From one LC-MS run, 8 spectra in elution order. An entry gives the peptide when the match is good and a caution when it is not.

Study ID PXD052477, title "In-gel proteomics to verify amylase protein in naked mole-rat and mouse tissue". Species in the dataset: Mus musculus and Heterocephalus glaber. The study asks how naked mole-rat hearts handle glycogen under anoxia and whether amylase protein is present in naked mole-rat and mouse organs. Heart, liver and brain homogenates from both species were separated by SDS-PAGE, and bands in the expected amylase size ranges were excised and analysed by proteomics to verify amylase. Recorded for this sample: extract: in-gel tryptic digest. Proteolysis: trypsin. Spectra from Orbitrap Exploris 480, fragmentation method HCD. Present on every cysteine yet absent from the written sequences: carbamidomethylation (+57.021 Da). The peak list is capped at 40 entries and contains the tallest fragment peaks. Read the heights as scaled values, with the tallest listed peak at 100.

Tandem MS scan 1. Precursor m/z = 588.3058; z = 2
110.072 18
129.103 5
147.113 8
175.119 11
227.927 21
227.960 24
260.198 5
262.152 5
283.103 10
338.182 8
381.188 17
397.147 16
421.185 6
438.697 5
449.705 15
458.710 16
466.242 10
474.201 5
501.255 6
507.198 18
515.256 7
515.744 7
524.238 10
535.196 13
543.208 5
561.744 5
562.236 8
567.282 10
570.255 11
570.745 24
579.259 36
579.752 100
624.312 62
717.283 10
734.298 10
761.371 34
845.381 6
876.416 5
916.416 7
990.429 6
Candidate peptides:
- RSDDNEKALK | 90%
Theoretical neutral mass: 1174.5942 Da; Precursor error: +2.4 ppm
Fragment ions:
129.103,y1-H2O
147.113,y1
260.198,y2
449.705,b8-H2O^2+
458.710,b8^2+
474.201,b4
501.255,y9-H2O^2+
515.256,b9^2+
717.283,b6
845.381,b7
916.416,b8

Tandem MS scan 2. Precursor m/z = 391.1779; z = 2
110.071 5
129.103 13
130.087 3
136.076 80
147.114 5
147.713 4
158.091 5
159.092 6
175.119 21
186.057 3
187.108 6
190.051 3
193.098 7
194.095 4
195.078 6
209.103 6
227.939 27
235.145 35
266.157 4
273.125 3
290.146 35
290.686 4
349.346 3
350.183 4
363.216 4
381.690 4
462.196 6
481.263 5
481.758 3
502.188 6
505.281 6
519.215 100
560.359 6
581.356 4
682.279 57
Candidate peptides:
- VYGGDDR | 99%
Theoretical neutral mass: 780.3402 Da; Precursor error: +1.3 ppm
Fragment ions:
136.076,Imm-Y
158.091,y1-NH3
175.119,y1
235.145,a2
290.146,y2
462.196,y4
502.188,y5-NH3
519.215,y5
682.279,y6

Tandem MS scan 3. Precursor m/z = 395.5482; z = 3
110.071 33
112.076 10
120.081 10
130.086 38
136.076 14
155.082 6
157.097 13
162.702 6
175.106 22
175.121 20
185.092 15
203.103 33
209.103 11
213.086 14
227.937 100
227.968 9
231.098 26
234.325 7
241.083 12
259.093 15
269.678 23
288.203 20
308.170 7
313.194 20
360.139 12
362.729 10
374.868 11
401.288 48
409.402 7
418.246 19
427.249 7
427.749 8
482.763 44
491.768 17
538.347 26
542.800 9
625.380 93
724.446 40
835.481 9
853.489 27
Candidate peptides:
- TTEEVSHILR | 99%
Theoretical neutral mass: 1183.6197 Da; Precursor error: +2.6 ppm
Fragment ions:
110.071,Imm-H
175.106,a2
175.121,y1
185.092,b2-H2O
203.103,b2
213.086,internal-TE-H2O
231.098,internal-TE
241.083,internal-EE-H2O
259.093,internal-EE
269.678,y4^2+
288.203,y2
313.194,y5^2+
360.139,internal-TEE
362.729,y6^2+
401.288,y3
418.246,y7-H2O^2+
427.249,y7^2+
482.763,y8-H2O^2+
491.768,y8^2+
538.347,y4
625.380,y5
724.446,y6
835.481,y7-H2O
853.489,y7

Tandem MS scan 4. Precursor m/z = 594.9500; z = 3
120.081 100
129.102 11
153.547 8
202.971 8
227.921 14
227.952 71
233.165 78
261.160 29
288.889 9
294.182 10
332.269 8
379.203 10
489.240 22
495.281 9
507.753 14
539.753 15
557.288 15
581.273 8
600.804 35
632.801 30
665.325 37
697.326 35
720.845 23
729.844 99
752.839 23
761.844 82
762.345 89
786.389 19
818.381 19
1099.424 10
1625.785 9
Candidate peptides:
- FLEESVSM[Oxidation]SPEERAR | 90%
Theoretical neutral mass: 1781.8254 Da; Precursor error: +1.5 ppm
Fragment ions:
120.081,Imm-F
233.165,a2
261.160,b2
379.203,y6^2+
507.753,y9-CH4SO^2+
539.753,y9^2+
600.804,y11-CH4SO^2+
632.801,y11^2+
665.325,y12-CH4SO^2+
697.326,y12^2+
729.844,y13-CH4SO^2+
752.839,y13-H2O^2+
761.844,y13^2+
762.345,y13^2+ isotope
786.389,y14-CH4SO^2+
818.381,y14^2+

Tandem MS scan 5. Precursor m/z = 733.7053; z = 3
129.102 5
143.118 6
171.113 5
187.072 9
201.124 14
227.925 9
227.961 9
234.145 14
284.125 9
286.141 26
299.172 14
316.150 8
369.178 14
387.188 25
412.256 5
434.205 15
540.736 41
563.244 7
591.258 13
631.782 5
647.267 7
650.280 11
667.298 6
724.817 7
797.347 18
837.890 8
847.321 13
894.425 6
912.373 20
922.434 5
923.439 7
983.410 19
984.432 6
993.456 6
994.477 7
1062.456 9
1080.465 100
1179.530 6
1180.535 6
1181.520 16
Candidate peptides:
- GLQIIGTYAQTEM[Oxidation]GHGTHLR | 60%
Fragment ions:
143.118,a2
171.113,b2
299.172,b3
412.256,b4
837.890,y15^2+
894.425,y16^2+

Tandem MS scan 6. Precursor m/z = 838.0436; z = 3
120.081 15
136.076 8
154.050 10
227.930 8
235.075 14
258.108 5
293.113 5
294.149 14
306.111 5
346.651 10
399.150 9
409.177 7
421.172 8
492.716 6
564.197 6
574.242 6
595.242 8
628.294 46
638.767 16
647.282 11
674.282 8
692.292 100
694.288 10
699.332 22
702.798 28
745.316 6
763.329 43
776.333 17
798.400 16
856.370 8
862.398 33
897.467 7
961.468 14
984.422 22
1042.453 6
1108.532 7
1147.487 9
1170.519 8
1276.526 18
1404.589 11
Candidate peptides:
- SM[Oxidation]AENGHLQYEQFVVAPGEDM[Oxidation]K | 99%
Theoretical neutral mass: 2511.1046 Da; Precursor error: +1.7 ppm
Fragment ions:
120.081,Imm-F
136.076,Imm-Y
235.075,b2
258.108,internal-EQ
293.113,internal-YE
294.149,y2
306.111,b3
346.651,y6^2+
399.150,internal-PGED
409.177,y3
421.172,internal-QYE
492.716,b9^2+
574.242,b10^2+
595.242,y5
628.294,y6-CH4SO
638.767,b11^2+
674.282,y6-H2O
692.292,y6
694.288,b12-NH3^2+
699.332,y7-CH4SO
702.798,b12^2+
745.316,y7-H2O
763.329,y7
776.333,b13^2+
798.400,y8-CH4SO
856.370,b8
862.398,y8
897.467,y9-CH4SO
961.468,y9
984.422,b9
1108.532,y10
1147.487,b10
1276.526,b11
1404.589,b12

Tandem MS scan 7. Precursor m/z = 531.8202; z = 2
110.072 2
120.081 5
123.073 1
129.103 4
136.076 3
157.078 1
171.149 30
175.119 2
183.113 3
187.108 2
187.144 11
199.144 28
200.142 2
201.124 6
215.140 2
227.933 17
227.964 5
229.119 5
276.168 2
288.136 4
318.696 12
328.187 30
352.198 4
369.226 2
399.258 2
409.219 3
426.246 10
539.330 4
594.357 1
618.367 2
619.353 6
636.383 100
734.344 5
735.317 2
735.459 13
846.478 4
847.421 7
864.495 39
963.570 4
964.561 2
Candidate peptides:
- VVEVPLGPPR | 99%
Theoretical neutral mass: 1061.6233 Da; Precursor error: +2.4 ppm; Protein: Alpha-2-HS-glycoprotein (Ahsg, G5BT89); Taxon: Heterocephalus glaber
Fragment ions:
171.149,a2
175.119,y1
199.144,b2
201.124,internal-VE-CO
229.119,internal-VE
318.696,y6^2+
328.187,b3
352.198,y3-NH3
369.226,y3
409.219,y4-NH3
426.246,y4
539.330,y5
619.353,y6-NH3
636.383,y6
735.459,y7
846.478,y8-H2O
864.495,y8
963.570,y9

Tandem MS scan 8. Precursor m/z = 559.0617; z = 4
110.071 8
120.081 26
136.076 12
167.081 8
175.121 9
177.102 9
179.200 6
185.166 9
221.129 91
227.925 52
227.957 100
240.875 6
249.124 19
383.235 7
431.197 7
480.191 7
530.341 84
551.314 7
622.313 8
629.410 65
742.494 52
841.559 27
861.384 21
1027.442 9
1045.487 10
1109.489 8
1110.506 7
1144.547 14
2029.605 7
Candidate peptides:
- TFYGLHQDFPSVVLVGLGKR | 90%
Theoretical neutral mass: 2232.2055 Da; Precursor error: +5.4 ppm; Protein: Cytosol aminopeptidase (LAP3, G5APR2); Taxon: Heterocephalus glaber
Fragment ions:
110.071,Imm-H
120.081,Imm-F
136.076,Imm-Y
175.121,y1
221.129,a2
249.124,b2
530.341,y5
551.314,y15^3+
629.410,y6
742.494,y7
841.559,y8